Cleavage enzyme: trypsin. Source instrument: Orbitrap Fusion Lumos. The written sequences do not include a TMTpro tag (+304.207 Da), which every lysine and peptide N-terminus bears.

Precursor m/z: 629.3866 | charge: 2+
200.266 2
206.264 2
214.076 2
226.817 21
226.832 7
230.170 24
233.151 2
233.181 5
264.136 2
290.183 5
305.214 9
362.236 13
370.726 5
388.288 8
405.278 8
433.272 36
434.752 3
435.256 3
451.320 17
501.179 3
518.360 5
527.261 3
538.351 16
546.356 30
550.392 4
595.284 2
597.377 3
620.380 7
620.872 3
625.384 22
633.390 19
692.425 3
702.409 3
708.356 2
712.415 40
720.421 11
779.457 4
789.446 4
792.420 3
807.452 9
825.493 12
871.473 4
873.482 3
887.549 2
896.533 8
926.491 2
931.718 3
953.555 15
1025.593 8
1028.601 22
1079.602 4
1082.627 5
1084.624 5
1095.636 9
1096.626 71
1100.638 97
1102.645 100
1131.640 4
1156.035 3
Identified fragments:
- 305.214: intact tag
- 362.236: b1
- 405.278: a2
- 433.272: b2
- 451.320: y1
- 518.360: a3
- 538.351: y2
- 546.356: b3
- 620.380: parent-H2O 2+
- 620.872: parent-NH3 2+
- 625.384: y3
- 633.390: b4
- 692.425: a5
- 702.409: b5-H2O
- 712.415: y4
- 720.421: b5
- 779.457: a6
- 789.446: b6-H2O
- 807.452: b6
- 825.493: y5
- 896.533: y6
First choice: GAISSSK 0.98
Mods: only the fixed ones; Chemical formula: C42[13C]14H98N10[15N]4O17; Calculated monoisotopic mass: 1256.7585 Da; Precursor error: +0.1 ppm; Intensity explained: 37%; Precursor neutral mass: 1256.759 Da; Residues the ladder does not order: none